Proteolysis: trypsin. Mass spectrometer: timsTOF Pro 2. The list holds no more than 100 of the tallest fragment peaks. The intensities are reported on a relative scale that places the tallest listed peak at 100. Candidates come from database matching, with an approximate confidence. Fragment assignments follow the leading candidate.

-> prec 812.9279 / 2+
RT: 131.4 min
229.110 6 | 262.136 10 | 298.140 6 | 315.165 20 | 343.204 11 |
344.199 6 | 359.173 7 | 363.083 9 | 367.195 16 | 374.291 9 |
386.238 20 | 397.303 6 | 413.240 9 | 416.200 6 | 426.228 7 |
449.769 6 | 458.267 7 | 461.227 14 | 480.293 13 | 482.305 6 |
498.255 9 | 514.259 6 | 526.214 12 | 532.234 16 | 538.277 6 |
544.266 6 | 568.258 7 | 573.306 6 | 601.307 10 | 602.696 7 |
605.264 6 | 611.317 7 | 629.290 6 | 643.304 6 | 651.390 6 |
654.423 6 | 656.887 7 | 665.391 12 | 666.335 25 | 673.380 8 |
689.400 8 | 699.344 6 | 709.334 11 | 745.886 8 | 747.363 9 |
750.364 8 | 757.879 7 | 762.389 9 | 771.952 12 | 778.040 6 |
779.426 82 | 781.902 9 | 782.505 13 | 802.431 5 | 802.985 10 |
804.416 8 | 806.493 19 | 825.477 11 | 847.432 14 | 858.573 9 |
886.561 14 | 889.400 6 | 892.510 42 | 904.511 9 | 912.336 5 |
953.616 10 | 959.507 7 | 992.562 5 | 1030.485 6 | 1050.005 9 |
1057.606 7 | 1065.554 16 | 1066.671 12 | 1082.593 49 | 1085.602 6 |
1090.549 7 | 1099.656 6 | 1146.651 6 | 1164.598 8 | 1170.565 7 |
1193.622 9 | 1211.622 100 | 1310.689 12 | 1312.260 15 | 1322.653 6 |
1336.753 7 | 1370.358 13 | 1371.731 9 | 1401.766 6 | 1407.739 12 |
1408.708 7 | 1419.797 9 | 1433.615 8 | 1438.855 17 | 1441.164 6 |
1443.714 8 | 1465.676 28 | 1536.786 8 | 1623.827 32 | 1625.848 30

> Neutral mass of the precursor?
Computed: 1623.841 Da. Method: (m/z − 1.00728) × 2.

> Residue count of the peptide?
14 residues long.

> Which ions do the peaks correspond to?
1211.622: y10
779.426: y7
1082.593: y9
892.510: y8
666.335: y6
315.165: b3
367.195: y3
1065.554: y9-NH3
1310.689: y11
762.389: y7-NH3
413.240: LLDA internal
1193.622: y10-H2O
804.416: precursor-NH3++
959.507: b8
298.140: b3-NH3

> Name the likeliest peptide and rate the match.
VTNVEW[+3.9949]LLDALYGK
Reliability: high

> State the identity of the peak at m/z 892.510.
m/z 892.510 represents y8, namely the last 8 residues (LLDALYGK), charge 1+.

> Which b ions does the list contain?
b3 and b8.